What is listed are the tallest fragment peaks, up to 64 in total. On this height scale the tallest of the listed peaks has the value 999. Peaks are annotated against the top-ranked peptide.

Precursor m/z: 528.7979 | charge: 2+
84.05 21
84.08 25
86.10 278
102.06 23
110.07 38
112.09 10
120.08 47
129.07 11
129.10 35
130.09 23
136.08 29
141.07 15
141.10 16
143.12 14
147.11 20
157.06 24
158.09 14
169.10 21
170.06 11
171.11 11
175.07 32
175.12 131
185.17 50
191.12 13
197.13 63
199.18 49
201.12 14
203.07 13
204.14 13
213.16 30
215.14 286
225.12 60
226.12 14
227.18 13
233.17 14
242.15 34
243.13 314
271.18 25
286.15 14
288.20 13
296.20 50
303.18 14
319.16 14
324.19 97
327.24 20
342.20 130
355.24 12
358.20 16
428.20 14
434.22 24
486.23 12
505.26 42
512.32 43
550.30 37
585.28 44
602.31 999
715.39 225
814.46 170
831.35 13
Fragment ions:
* 175.12 = y1 +R
* 303.18 = y2 +Q
* 434.22 = y3 +M
* 505.26 = y4 +A
* 602.31 = y5 +P
* 715.39 = y6 +L
* 358.20 = y6^2
* 814.46 = y7 +V
* 243.13 = b2 +EL
* 342.20 = b3 +V
* 158.09 = y1-17
* 286.15 = y2-17
* 585.28 = y5-17
* 225.12 = b2-18
* 324.19 = b3-18
* 102.06 = a1
* 215.14 = a2
* 141.10 = PA-28 internal
* 169.10 = PA internal
* 185.17 = LV-28 internal
* 213.16 = LV internal
* 428.20 = PAMQ internal
* 84.05 = imm E-18
* 86.10 = imm L/I
* 112.09 = imm R-17
Ranked matches:
1. ELVLPAMQR [0.99]
PTMs: none
Elemental formula: C46H81N13O13S
Calculated monoisotopic mass: 1055.5798 Da
Intensity explained: 79%
Backbone bonds with an ion: 7 of 8
From protein: Gamma interferon inducible lysosomal thiol reductase (SMACR_07058, A0A8S8ZDU8)
Protein positions: 187-195
Organism: Sordaria macrospora
Neutral mass: 1055.581 Da

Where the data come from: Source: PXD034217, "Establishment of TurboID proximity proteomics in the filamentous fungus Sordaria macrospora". The sample analysed here came from Sordaria macrospora. Sample conditions: material: mycelium; medium: Sordaria Westergaard's medium with 50 nM biotin and 40 mg/L arginine; time: 4 days growth; treatment: biotin boost 10 µM, 30 min; extract: biotin affinity purification (Strep-Tactin). Enzymatic digestion was performed using trypsin. What were the spectra measured on? Q Exactive HF. Charge deconvolution was applied to those fragments whose charge was readable.